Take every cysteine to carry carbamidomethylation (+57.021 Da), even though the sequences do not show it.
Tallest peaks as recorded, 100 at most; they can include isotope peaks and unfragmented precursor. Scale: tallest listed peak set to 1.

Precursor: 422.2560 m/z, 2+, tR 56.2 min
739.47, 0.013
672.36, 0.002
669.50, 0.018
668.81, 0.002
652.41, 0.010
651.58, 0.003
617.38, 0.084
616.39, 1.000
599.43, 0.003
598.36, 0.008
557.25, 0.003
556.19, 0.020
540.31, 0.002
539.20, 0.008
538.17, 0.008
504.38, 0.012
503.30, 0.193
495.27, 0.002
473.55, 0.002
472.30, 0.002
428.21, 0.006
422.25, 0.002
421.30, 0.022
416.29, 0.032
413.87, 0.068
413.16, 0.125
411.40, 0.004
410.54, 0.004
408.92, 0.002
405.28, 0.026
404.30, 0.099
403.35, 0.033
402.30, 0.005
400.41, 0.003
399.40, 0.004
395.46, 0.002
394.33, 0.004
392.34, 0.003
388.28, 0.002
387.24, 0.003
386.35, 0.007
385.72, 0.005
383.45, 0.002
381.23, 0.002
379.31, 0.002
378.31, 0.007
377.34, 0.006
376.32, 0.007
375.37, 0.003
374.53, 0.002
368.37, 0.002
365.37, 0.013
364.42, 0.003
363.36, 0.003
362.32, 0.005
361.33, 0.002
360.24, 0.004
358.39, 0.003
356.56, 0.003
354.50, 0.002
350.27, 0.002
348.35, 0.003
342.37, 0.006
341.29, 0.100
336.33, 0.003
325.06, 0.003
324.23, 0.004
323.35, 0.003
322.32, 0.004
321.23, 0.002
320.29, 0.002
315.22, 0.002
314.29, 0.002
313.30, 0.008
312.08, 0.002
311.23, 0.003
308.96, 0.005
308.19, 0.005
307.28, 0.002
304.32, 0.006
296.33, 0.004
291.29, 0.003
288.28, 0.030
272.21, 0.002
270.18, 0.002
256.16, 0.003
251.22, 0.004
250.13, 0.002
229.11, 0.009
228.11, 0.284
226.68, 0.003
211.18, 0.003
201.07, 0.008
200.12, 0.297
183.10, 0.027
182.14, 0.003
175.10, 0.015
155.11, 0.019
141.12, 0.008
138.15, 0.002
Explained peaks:
- a2, 200.12
- b2, 228.11
- y2, 288.28
- b3, 341.29
- precursor-H2O++, 413.16
- y3, 416.29
- y4, 503.30
- y4 isotope, 504.38
- y5, 616.39
- y5 isotope, 617.38
Possible peptides:
  NILSQIR (99%)
Modified residues: none | Monoisotopic mass: 842.4974 Da | Mass error: +0.1 ppm | Explained intensity: 76% | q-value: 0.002 | Protein: Basic membrane protein (BB_0108, O51135) | Location: 194-200 | Observed mass: 842.497 Da | Order taken from the database: N1-I2, I6-R7

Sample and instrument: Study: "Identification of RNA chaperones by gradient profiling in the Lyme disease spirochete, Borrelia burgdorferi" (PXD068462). Sample source (organism): Borreliella burgdorferi. Conditions of this sample: run type: fraction series; strain: B31-5A4; material: cell lysate; medium: BSK-II medium; extract: glycerol gradient 10-40% fraction; fraction: fraction 2. Proteins were subjected to digestion with trypsin. Instrument: LTQ Orbitrap Velos, CID. Fragment masses are of low resolution, good to about 0.5 m/z.